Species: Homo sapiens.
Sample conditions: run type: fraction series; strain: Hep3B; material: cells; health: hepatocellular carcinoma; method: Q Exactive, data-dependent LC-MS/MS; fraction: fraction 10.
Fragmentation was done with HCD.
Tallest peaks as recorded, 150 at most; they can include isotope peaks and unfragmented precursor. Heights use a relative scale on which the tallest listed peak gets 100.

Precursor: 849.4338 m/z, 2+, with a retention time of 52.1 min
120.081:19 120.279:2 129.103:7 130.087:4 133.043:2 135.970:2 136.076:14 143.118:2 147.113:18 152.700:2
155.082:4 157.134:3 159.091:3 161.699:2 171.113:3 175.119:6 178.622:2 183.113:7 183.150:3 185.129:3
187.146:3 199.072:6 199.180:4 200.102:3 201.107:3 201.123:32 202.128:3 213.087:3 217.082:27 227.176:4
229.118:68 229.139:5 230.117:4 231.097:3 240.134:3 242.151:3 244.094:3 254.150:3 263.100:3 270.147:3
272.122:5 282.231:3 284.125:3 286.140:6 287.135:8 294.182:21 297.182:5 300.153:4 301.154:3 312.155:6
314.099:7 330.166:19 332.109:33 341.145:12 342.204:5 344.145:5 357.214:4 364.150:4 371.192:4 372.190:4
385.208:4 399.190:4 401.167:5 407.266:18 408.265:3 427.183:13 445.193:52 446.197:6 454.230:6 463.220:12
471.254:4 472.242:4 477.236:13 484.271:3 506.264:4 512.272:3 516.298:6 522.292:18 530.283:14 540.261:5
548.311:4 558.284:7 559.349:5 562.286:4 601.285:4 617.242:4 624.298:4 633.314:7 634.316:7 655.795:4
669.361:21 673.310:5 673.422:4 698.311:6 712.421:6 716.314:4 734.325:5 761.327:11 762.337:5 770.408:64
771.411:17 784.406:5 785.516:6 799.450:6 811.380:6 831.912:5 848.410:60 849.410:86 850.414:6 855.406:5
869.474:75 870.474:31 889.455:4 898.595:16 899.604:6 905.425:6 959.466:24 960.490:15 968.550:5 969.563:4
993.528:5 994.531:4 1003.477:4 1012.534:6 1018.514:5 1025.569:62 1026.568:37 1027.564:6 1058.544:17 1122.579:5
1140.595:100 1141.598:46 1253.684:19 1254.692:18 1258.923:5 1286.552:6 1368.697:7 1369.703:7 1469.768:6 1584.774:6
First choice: LDTDLDGVVTFDLFK
ID confidence: almost certain
Close rivals: n/a
Modified residues: none | Elemental formula: C78H120N16O26 | Calculated mass: 1696.8560 Da | Error: -1.7 ppm | Explained intensity: 64% | Protein: Calpain-1 catalytic subunit (CAPN1, P07384) | Protein positions: 692-706 | Taxon: Homo sapiens | Precursor neutral mass: 1696.853 Da | Order not shown by the fragments: none
Marked peaks: y1 = 147.113, y2 = 294.182, y3 = 407.266, y4 = 522.292, y5 = 669.361, y6 = 770.408, y7 = 869.474, y8 = 968.550, y9 = 1025.569, y10 = 1140.595, y11 = 1253.684, y12 = 1368.697, y13 = 1469.768, y14 = 1584.774, b2 = 229.118, b3 = 330.166, b4 = 445.193, b5 = 558.284, b6 = 673.310, y1-H2O = 129.103, y1-NH3 = 130.087, y10-H2O = 1122.579, y10-NH3^2 = 562.286, b3-H2O = 312.155, b4-H2O = 427.183, b5-H2O = 540.261, b8-H2O = 811.380, a2 = 201.123, a5 = 530.283, internal DT-H2O = 199.072, internal DT = 217.082, internal DGV = 272.122, internal LDG = 286.140, internal DTD-H2O = 314.099, internal DTD = 332.109, internal DLD = 344.145, internal GVVT = 357.214, internal TFD = 364.150, internal DGVV = 371.192, internal LDGV = 385.208, internal DLDG = 401.167, internal VTFD = 463.220, internal TFDL = 477.236, Imm-F = 120.081, a2 iso1 = 202.128, y3 iso1 = 408.265, b4 iso1 = 446.197, y6 iso1 = 771.411, y7 iso1 = 870.474, y9 iso1 = 1026.568, y9 iso2 = 1027.564, y10 iso1 = 1141.598, y11 iso1 = 1254.692, y12 iso1 = 1369.703